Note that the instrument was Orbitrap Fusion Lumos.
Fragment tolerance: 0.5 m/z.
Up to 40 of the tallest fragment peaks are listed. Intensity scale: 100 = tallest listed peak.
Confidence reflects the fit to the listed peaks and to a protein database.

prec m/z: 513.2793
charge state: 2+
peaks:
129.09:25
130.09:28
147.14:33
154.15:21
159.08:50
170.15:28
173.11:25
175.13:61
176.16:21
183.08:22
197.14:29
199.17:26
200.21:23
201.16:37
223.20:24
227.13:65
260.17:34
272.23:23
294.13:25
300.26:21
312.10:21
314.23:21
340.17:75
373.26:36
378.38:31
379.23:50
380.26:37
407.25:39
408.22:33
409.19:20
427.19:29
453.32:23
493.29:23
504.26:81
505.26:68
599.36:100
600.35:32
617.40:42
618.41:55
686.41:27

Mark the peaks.
- y1-H2O, 129.09
- y1-NH3, 130.09
- y1, 147.14
- a2, 199.17
- b2, 227.13
- y2, 260.17
- y5++, 300.26
- a3, 312.10
- b3, 340.17
- y3, 373.26
- b4, 427.19
- prec-H2O++, 504.26
- y5, 599.36
- y5 isotope, 600.35
- y6, 686.41

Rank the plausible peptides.
[Ammonia-loss]-QDLSPELLK
P(correct): 0.99

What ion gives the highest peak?
The peak at m/z 599.36 is y5: the last 5 residues (PELLK), charge 1+.